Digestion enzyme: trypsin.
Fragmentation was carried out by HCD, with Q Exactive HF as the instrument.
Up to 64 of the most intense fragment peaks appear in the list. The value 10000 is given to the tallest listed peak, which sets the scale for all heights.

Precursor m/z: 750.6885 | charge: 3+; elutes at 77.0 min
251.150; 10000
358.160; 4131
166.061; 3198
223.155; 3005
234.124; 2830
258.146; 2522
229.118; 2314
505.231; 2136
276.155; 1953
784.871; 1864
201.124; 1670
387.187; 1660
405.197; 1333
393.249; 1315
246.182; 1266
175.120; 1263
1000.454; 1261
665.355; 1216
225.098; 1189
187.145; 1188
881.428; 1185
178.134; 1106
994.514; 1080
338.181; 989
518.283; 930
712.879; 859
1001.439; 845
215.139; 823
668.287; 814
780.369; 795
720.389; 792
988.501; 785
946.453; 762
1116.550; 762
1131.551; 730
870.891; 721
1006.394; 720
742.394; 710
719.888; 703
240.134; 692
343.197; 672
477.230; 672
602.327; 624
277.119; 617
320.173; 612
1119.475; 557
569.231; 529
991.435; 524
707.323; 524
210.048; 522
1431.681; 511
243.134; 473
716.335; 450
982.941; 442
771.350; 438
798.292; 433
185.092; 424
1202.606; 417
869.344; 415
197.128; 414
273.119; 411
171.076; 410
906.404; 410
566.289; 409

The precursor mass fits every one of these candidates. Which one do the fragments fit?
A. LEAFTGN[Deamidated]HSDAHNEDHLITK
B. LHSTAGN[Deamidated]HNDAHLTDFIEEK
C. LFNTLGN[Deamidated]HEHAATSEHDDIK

B = LHSTAGN[Deamidated]HNDAHLTDFIEEK. Matched b and y ions: 1 for A, 19 for B and 0 for C.

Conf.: 95%
Assignments: 187.145: int LT-CO, 197.128: int LT-H2O, 215.139: int LT, 223.155: a2+, 225.098: int HS, 243.134: int IE, 251.150: b2+, 258.146: y2-H2O+, 276.155: y2+, 320.173: b3-H2O+, 338.181: b3+, 387.187: y3-H2O+, 405.197: y3+, 505.231: int DFIE, 518.283: y4+, 566.289: y9++, 665.355: y5+, 707.323: y12-H2O++, 716.335: y12++, 780.369: y6+, 784.871: y13++, 870.891: y15++, 881.428: y7+, 906.404: y16++, 991.435: y18-H2O++, 994.514: y8+, 1000.454: y18++, 1119.475: b11+, 1131.551: y9+, 1202.606: y10+, 1431.681: y12+